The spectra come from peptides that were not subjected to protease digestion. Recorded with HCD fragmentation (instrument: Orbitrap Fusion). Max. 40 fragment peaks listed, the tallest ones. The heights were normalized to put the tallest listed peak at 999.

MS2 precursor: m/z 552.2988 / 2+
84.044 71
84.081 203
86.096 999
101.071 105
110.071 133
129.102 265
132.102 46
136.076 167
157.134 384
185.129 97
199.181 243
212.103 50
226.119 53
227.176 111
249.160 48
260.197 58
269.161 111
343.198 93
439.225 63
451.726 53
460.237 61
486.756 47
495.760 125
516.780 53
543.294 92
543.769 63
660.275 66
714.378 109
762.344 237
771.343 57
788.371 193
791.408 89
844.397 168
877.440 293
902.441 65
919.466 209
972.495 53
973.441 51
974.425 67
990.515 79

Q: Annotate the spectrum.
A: y1 = 132.102 | y2 = 260.197 | y6 = 791.408 | y7 = 919.466 | y7^2 = 460.237 | y8^2 = 516.780 | b2 = 185.129 | b7 = 844.397 | b8 = 972.495 | b8^2 = 486.756 | y7-17 = 902.441 | y7-17^2 = 451.726 | a2 = 157.134 | prec-18^2 = 543.294 | E-18 immonium = 84.044 | K-17 immonium = 84.081 | L/I immonium = 86.096 | Q immonium = 101.071

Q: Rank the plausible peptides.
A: ALQERMDKL, probability 0.99

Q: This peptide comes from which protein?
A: FIGNL1-interacting regulator of recombination and mitosis (FIRRM, Q9NSG2), residues 837 to 845.

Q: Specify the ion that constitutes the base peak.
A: What appears at m/z 86.096 is L/I immonium, namely the immonium ion of leucine or isoleucine.

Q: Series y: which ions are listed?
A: y1, y2, y6, y7 and y8.

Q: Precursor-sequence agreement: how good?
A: The m/z should be 552.2975 in theory, so the error is +2.3 ppm.